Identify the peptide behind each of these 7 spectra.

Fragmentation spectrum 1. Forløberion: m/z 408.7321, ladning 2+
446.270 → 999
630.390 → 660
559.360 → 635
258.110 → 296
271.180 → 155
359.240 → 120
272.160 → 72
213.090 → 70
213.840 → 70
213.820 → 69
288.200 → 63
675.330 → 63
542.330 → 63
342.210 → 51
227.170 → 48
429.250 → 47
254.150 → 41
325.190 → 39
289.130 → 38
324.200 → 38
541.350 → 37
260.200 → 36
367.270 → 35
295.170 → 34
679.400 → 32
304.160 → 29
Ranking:
  DAALSALR	high
Elemental formula: C34H61N11O12
Bond coverage: 5 of 7
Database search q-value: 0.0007
Protein's organism: Rattus norvegicus
Precursor neutral mass: 815.450 Da
Order not shown by the fragments: D1-A2, L7-R8
Labelled peaks:
446.270 → 999 <y4>
630.390 → 660 <y6>
559.360 → 635 <y5>
258.110 → 296 <b3>
271.180 → 155 <y2-NH3>
359.240 → 120 <y3>
272.160 → 72 <int. ALS>
213.090 → 70 <?>
213.840 → 70 <?>
213.820 → 69 <?>
288.200 → 63 <y2>
675.330 → 63 <?>
542.330 → 63 <y5-NH3>
342.210 → 51 <y3-NH3>
227.170 → 48 <?>
429.250 → 47 <y4-NH3>
254.150 → 41 <int. ALS-H2O>
325.190 → 39 <?>
289.130 → 38 <?>
324.200 → 38 <?>
541.350 → 37 <y5-H2O>
260.200 → 36 <?>
367.270 → 35 <?>
295.170 → 34 <?>
679.400 → 32 <?>
304.160 → 29 <?>

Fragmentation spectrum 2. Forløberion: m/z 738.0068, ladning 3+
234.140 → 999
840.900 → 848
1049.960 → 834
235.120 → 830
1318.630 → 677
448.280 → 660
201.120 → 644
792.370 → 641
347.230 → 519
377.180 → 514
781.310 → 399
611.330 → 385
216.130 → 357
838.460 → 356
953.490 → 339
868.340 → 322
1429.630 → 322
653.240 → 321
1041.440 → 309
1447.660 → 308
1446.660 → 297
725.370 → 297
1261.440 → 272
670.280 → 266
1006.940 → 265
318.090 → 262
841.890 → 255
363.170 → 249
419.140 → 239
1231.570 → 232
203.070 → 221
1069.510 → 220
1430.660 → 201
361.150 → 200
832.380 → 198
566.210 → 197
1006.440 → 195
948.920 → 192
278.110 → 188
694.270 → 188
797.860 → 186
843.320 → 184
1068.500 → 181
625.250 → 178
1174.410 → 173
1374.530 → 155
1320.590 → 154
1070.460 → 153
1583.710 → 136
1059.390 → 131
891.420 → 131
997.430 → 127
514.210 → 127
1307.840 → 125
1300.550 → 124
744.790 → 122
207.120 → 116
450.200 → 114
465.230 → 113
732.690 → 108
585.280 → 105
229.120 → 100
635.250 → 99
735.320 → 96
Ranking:
  ISDDTPHQSYDDLNYTLSK	high
Elemental formula: C95H142N24O37
Bond coverage: 17 of 18
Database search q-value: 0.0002
Precursor neutral mass: 2210.999 Da
Order not shown by the fragments: S18-K19
Labelled peaks:
234.140 → 999 <y2>
840.900 → 848 <y14(2+)>
1049.960 → 834 <y18(2+)>
235.120 → 830 <?>
1318.630 → 677 <y11>
448.280 → 660 <y4>
201.120 → 644 <b2>
792.370 → 641 <y13(2+)>
347.230 → 519 <y3>
377.180 → 514 <?>
781.310 → 399 <?>
611.330 → 385 <y5>
216.130 → 357 <y2-H2O>
838.460 → 356 <y7>
953.490 → 339 <y8>
868.340 → 322 <?>
1429.630 → 322 <y12-NH3>
653.240 → 321 <?>
1041.440 → 309 <y18-NH3(2+)>
1447.660 → 308 <y12 13C>
1446.660 → 297 <y12>
725.370 → 297 <y6>
1261.440 → 272 <?>
670.280 → 266 <?>
1006.940 → 265 <y17(2+) 13C>
318.090 → 262 <int. SDD>
841.890 → 255 <?>
363.170 → 249 <?>
419.140 → 239 <int. SDDT>
1231.570 → 232 <y10>
203.070 → 221 <?>
1069.510 → 220 <y9 13C>
1430.660 → 201 <?>
361.150 → 200 <?>
832.380 → 198 <y14-NH3(2+)>
566.210 → 197 <?>
1006.440 → 195 <y17(2+)>
948.920 → 192 <y16(2+)>
278.110 → 188 <int. NY>
694.270 → 188 <?>
797.860 → 186 <?>
843.320 → 184 <?>
1068.500 → 181 <y9>
625.250 → 178 <?>
1174.410 → 173 <?>
1374.530 → 155 <b12>
1320.590 → 154 <?>
1070.460 → 153 <?>
1583.710 → 136 <y13>
1059.390 → 131 <?>
891.420 → 131 <y15(2+)>
997.430 → 127 <y17-H2O(2+)>
514.210 → 127 <b5-H2O>
1307.840 → 125 <?>
1300.550 → 124 <?>
744.790 → 122 <?>
207.120 → 116 <?>
450.200 → 114 <?>
465.230 → 113 <int. YTLS>
732.690 → 108 <?>
585.280 → 105 <?>
229.120 → 100 <?>
635.250 → 99 <?>
735.320 → 96 <b13-H2O(2+)>

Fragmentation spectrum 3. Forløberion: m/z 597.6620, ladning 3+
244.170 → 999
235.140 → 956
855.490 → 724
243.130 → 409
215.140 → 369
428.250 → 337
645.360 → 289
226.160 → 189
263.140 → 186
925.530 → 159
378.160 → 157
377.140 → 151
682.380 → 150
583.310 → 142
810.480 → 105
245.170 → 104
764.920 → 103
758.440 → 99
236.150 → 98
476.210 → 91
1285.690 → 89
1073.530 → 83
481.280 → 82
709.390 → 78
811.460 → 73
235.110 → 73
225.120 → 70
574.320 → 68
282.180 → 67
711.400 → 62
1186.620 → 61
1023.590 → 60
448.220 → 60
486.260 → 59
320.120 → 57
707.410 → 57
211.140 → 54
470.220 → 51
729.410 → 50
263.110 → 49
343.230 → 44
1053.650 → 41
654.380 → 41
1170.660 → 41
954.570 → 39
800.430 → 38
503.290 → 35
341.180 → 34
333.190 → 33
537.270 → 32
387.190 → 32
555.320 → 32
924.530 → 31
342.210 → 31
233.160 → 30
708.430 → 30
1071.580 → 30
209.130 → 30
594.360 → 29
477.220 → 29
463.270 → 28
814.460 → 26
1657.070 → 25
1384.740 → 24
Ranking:
  YVDFGGVKPVGSELVPK	high
Elemental formula: C84H131N19O24
Bond coverage: 8 of 16
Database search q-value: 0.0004
Protein's organism: Rattus norvegicus
Precursor neutral mass: 1789.964 Da
Order not shown by the fragments: F4-V7, P9-V10, G11-L14, P16-K17
Labelled peaks:
244.170 → 999 <y2>
235.140 → 956 <a2>
855.490 → 724 <?>
243.130 → 409 <?>
215.140 → 369 <?>
428.250 → 337 <?>
645.360 → 289 <?>
226.160 → 189 <?>
263.140 → 186 <b2>
925.530 → 159 <y9>
378.160 → 157 <b3>
377.140 → 151 <?>
682.380 → 150 <?>
583.310 → 142 <int. PVGSEL>
810.480 → 105 <y8-H2O>
245.170 → 104 <?>
764.920 → 103 <y15(2+)>
758.440 → 99 <?>
236.150 → 98 <?>
476.210 → 91 <?>
1285.690 → 89 <?>
1073.530 → 83 <?>
481.280 → 82 <?>
709.390 → 78 <?>
811.460 → 73 <y8-NH3>
235.110 → 73 <?>
225.120 → 70 <?>
574.320 → 68 <?>
282.180 → 67 <?>
711.400 → 62 <y7-H2O>
1186.620 → 61 <?>
1023.590 → 60 <?>
448.220 → 60 <?>
486.260 → 59 <?>
320.120 → 57 <?>
707.410 → 57 <y14(2+)>
211.140 → 54 <?>
470.220 → 51 <int. PVGSE>
729.410 → 50 <y7>
263.110 → 49 <?>
343.230 → 44 <y3>
1053.650 → 41 <y10>
654.380 → 41 <y6-H2O>
1170.660 → 41 <?>
954.570 → 39 <?>
800.430 → 38 <?>
503.290 → 35 <?>
341.180 → 34 <int. PVGS>
333.190 → 33 <?>
537.270 → 32 <?>
387.190 → 32 <?>
555.320 → 32 <?>
924.530 → 31 <?>
342.210 → 31 <int. GGVK>
233.160 → 30 <?>
708.430 → 30 <?>
1071.580 → 30 <?>
209.130 → 30 <?>
594.360 → 29 <?>
477.220 → 29 <?>
463.270 → 28 <y9(2+)>
814.460 → 26 <y16(2+)>
1657.070 → 25 <?>
1384.740 → 24 <?>

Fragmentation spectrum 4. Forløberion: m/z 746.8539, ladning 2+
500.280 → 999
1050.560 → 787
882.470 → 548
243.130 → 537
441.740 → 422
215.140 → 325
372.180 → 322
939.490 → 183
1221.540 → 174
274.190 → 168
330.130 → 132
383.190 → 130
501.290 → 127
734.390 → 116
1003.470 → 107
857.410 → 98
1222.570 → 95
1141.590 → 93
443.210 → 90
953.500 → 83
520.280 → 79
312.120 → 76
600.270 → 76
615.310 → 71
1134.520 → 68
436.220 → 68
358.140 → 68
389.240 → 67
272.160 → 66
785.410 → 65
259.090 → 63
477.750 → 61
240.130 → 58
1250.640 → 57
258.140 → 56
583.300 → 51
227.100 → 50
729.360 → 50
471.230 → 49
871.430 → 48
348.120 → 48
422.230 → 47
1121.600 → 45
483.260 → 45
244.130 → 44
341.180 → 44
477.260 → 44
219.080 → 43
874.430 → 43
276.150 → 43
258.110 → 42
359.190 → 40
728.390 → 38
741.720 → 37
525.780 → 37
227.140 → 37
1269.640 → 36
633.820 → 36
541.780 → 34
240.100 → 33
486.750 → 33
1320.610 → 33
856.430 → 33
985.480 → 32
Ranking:
  TAVSMEQPEMLEK	fairly high
Elemental formula: C62H105N15O23S2
Bond coverage: 8 of 12
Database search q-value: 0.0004
Protein's organism: Rattus norvegicus
Precursor neutral mass: 1491.693 Da
Order not shown by the fragments: T1-A2, Q7-E9, E12-K13
Labelled peaks:
500.280 → 999 <?>
1050.560 → 787 <?>
882.470 → 548 <?>
243.130 → 537 <?>
441.740 → 422 <?>
215.140 → 325 <?>
372.180 → 322 <?>
939.490 → 183 <?>
1221.540 → 174 <y10>
274.190 → 168 <?>
330.130 → 132 <?>
383.190 → 130 <?>
501.290 → 127 <?>
734.390 → 116 <?>
1003.470 → 107 <y8>
857.410 → 98 <y7-NH3>
1222.570 → 95 <?>
1141.590 → 93 <?>
443.210 → 90 <?>
953.500 → 83 <?>
520.280 → 79 <y4>
312.120 → 76 <?>
600.270 → 76 <?>
615.310 → 71 <?>
1134.520 → 68 <y9>
436.220 → 68 <?>
358.140 → 68 <?>
389.240 → 67 <y3>
272.160 → 66 <b3>
785.410 → 65 <?>
259.090 → 63 <?>
477.750 → 61 <?>
240.130 → 58 <?>
1250.640 → 57 <?>
258.140 → 56 <y2-H2O>
583.300 → 51 <?>
227.100 → 50 <?>
729.360 → 50 <?>
471.230 → 49 <?>
871.430 → 48 <?>
348.120 → 48 <?>
422.230 → 47 <?>
1121.600 → 45 <?>
483.260 → 45 <?>
244.130 → 44 <?>
341.180 → 44 <b4-H2O>
477.260 → 44 <?>
219.080 → 43 <?>
874.430 → 43 <y7>
276.150 → 43 <y2>
258.110 → 42 <?>
359.190 → 40 <b4>
728.390 → 38 <?>
741.720 → 37 <?>
525.780 → 37 <?>
227.140 → 37 <?>
1269.640 → 36 <?>
633.820 → 36 <?>
541.780 → 34 <?>
240.100 → 33 <?>
486.750 → 33 <?>
1320.610 → 33 <y11>
856.430 → 33 <y7-H2O>
985.480 → 32 <?>

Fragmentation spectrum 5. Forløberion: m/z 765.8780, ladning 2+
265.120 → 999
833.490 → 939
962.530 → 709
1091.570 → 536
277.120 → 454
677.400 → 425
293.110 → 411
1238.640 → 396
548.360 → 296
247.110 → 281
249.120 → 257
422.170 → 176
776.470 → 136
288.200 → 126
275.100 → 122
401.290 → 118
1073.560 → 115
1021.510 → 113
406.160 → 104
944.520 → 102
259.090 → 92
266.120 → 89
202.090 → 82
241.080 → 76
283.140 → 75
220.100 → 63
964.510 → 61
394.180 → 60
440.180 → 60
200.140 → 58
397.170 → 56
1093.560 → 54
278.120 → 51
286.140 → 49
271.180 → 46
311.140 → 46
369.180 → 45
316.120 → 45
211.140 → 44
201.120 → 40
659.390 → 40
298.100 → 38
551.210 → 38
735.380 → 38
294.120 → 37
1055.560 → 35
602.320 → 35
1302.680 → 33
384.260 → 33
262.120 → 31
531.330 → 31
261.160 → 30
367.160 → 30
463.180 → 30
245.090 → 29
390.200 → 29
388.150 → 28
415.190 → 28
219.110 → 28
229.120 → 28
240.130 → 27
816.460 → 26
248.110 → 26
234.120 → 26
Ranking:
  EYFEEGVEFLLR	high
Elemental formula: C72H103N15O22
Bond coverage: 9 of 11
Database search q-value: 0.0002
Protein's organism: Rattus norvegicus
Precursor neutral mass: 1529.741 Da
Order not shown by the fragments: E1-Y2, L11-R12
Labelled peaks:
265.120 → 999 <a2>
833.490 → 939 <y7>
962.530 → 709 <y8>
1091.570 → 536 <y9>
277.120 → 454 <int. FE>
677.400 → 425 <y5>
293.110 → 411 <b2>
1238.640 → 396 <y10>
548.360 → 296 <y4>
247.110 → 281 <?>
249.120 → 257 <?>
422.170 → 176 <b3-H2O>
776.470 → 136 <y6>
288.200 → 126 <y2>
275.100 → 122 <b2-H2O>
401.290 → 118 <y3>
1073.560 → 115 <y9-H2O>
1021.510 → 113 <?>
406.160 → 104 <int. FEE>
944.520 → 102 <y8-H2O>
259.090 → 92 <int. EE>
266.120 → 89 <?>
202.090 → 82 <?>
241.080 → 76 <int. EE-H2O>
283.140 → 75 <?>
220.100 → 63 <?>
964.510 → 61 <?>
394.180 → 60 <?>
440.180 → 60 <b3>
200.140 → 58 <?>
397.170 → 56 <?>
1093.560 → 54 <?>
278.120 → 51 <?>
286.140 → 49 <int. EGV>
271.180 → 46 <y2-NH3>
311.140 → 46 <int. YF>
369.180 → 45 <?>
316.120 → 45 <?>
211.140 → 44 <?>
201.120 → 40 <?>
659.390 → 40 <y5-H2O>
298.100 → 38 <?>
551.210 → 38 <b4-H2O>
735.380 → 38 <?>
294.120 → 37 <?>
1055.560 → 35 <?>
602.320 → 35 <?>
1302.680 → 33 <?>
384.260 → 33 <y3-NH3>
262.120 → 31 <?>
531.330 → 31 <y4-NH3>
261.160 → 30 <int. FL>
367.160 → 30 <?>
463.180 → 30 <int. FEEG>
245.090 → 29 <?>
390.200 → 29 <int. EFL>
388.150 → 28 <int. FEE-H2O>
415.190 → 28 <?>
219.110 → 28 <?>
229.120 → 28 <int. VE>
240.130 → 27 <?>
816.460 → 26 <y7-NH3>
248.110 → 26 <?>
234.120 → 26 <?>

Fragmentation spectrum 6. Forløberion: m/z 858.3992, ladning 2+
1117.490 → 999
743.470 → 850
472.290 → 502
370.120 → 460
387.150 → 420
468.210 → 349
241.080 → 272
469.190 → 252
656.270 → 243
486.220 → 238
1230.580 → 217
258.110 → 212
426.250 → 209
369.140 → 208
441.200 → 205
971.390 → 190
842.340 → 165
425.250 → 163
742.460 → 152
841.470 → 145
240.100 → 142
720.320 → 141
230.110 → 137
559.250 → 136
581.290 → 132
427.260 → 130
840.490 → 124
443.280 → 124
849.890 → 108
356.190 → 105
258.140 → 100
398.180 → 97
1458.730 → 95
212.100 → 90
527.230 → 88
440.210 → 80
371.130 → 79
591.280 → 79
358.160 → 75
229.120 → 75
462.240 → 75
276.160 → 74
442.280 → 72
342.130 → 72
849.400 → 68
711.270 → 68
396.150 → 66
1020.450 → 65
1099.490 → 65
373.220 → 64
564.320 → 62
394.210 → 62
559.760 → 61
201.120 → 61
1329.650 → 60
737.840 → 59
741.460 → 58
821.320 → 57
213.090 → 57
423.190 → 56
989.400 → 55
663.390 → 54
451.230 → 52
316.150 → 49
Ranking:
  QEEVIPYHEEWEK	high
Elemental formula: C78H110N18O26
Bond coverage: 9 of 12
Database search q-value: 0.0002
Protein's organism: Rattus norvegicus
Precursor neutral mass: 1714.784 Da
Order not shown by the fragments: Q1-E2, Y7-H8, E12-K13
Labelled peaks:
1117.490 → 999 <y8>
743.470 → 850 <?>
472.290 → 502 <?>
370.120 → 460 <b3-NH3>
387.150 → 420 <b3>
468.210 → 349 <b4-H2O>
241.080 → 272 <b2-NH3>
469.190 → 252 <b4-NH3>
656.270 → 243 <int. PYHEE>
486.220 → 238 <b4>
1230.580 → 217 <y9>
258.110 → 212 <b2>
426.250 → 209 <?>
369.140 → 208 <b3-H2O>
441.200 → 205 <?>
971.390 → 190 <?>
842.340 → 165 <?>
425.250 → 163 <?>
742.460 → 152 <?>
841.470 → 145 <?>
240.100 → 142 <b2-H2O>
720.320 → 141 <y5>
230.110 → 137 <a2>
559.250 → 136 <y8(2+)>
581.290 → 132 <b5-H2O>
427.260 → 130 <?>
840.490 → 124 <?>
443.280 → 124 <?>
849.890 → 108 <parent-NH3(2+)>
356.190 → 105 <?>
258.140 → 100 <y2-H2O>
398.180 → 97 <int. PYH>
1458.730 → 95 <?>
212.100 → 90 <?>
527.230 → 88 <?>
440.210 → 80 <?>
371.130 → 79 <?>
591.280 → 79 <y4>
358.160 → 75 <int. EEV>
229.120 → 75 <int. EV>
462.240 → 75 <y3>
276.160 → 74 <y2>
442.280 → 72 <?>
342.130 → 72 <?>
849.400 → 68 <parent-H2O(2+)>
711.270 → 68 <?>
396.150 → 66 <int. HEE>
1020.450 → 65 <y7>
1099.490 → 65 <y8-H2O>
373.220 → 64 <?>
564.320 → 62 <?>
394.210 → 62 <?>
559.760 → 61 <?>
201.120 → 61 <?>
1329.650 → 60 <y10>
737.840 → 59 <?>
741.460 → 58 <?>
821.320 → 57 <?>
213.090 → 57 <?>
423.190 → 56 <?>
989.400 → 55 <?>
663.390 → 54 <?>
451.230 → 52 <?>
316.150 → 49 <?>

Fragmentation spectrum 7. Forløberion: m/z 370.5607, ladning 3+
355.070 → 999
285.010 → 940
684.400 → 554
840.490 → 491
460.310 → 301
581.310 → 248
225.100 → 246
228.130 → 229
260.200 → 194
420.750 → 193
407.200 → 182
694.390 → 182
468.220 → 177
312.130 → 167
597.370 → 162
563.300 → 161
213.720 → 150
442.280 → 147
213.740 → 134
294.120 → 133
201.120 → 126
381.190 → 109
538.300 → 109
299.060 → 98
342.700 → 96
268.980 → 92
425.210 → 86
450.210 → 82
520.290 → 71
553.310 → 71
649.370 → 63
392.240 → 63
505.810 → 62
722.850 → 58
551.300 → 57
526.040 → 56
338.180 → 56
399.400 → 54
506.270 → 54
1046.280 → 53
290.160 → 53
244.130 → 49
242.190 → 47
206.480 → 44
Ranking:
  VGLGVSHSILK	high
Elemental formula: C50H88N14O14
Bond coverage: 7 of 10
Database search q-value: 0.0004
Protein's organism: Rattus norvegicus
Precursor neutral mass: 1108.660 Da
Order not shown by the fragments: G2-L3, S8-I9, L10-K11
Labelled peaks:
355.070 → 999 <?>
285.010 → 940 <?>
684.400 → 554 <y6>
840.490 → 491 <y8>
460.310 → 301 <y4>
581.310 → 248 <?>
225.100 → 246 <?>
228.130 → 229 <?>
260.200 → 194 <y2>
420.750 → 193 <y8(2+)>
407.200 → 182 <?>
694.390 → 182 <?>
468.220 → 177 <?>
312.130 → 167 <int. SHS>
597.370 → 162 <y5>
563.300 → 161 <?>
213.720 → 150 <?>
442.280 → 147 <?>
213.740 → 134 <?>
294.120 → 133 <int. SHS-H2O>
201.120 → 126 <?>
381.190 → 109 <int. GVSH>
538.300 → 109 <?>
299.060 → 98 <?>
342.700 → 96 <y6(2+)>
268.980 → 92 <?>
425.210 → 86 <int. SHSI>
450.210 → 82 <?>
520.290 → 71 <?>
553.310 → 71 <?>
649.370 → 63 <?>
392.240 → 63 <y7(2+)>
505.810 → 62 <y10(2+)>
722.850 → 58 <?>
551.300 → 57 <?>
526.040 → 56 <?>
338.180 → 56 <int. HSI>
399.400 → 54 <?>
506.270 → 54 <?>
1046.280 → 53 <?>
290.160 → 53 <?>
244.130 → 49 <int. GVS>
242.190 → 47 <a3>
206.480 → 44 <?>

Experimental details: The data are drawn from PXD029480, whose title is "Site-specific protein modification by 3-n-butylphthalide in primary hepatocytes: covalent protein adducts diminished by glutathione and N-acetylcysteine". Taxonomy: Rattus norvegicus. Digestion enzyme: trypsin. Mass spectrometer: Q Exactive HF-X.